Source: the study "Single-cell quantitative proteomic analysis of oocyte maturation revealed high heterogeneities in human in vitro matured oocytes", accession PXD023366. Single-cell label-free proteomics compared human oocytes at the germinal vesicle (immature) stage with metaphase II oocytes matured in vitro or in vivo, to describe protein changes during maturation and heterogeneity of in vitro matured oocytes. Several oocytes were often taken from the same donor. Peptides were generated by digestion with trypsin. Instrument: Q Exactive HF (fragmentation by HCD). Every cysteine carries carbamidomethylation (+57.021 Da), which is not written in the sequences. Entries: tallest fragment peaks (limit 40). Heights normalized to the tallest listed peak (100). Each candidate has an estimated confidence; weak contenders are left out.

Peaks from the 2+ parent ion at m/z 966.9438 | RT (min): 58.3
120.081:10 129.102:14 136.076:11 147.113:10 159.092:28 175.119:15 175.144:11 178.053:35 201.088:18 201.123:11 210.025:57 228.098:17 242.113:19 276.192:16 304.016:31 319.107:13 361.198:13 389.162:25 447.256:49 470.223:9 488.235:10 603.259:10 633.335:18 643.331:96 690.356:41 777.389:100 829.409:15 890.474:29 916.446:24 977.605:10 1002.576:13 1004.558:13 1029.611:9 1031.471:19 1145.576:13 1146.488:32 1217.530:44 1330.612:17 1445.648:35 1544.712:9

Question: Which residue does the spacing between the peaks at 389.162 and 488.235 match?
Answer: The distance between the peaks is 99.073, which fits the residue mass of valine (V), 99.068.

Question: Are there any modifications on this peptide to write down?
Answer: No modification to report.

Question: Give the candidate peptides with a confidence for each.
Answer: STAEVDLADDSWPGQWR
Assignment confidence: very strong, 99%

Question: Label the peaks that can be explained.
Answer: imm. W = 159.09, y1 = 175.12, int AE = 201.09, b3-H2O = 242.11, y2 = 361.20, b4 = 389.16, b5-H2O = 470.22, b5 = 488.24, b6 = 603.26, y5 = 643.33, y6 = 829.41, y7 = 916.45, y8 = 1031.47, y9 = 1146.49, y10 = 1217.53, y11 = 1330.61, y12 = 1445.65, y13 = 1544.71

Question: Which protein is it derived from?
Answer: NACHT, LRR and PYD domains-containing protein 13 (NLRP13, Q86W25), residues 465 to 481.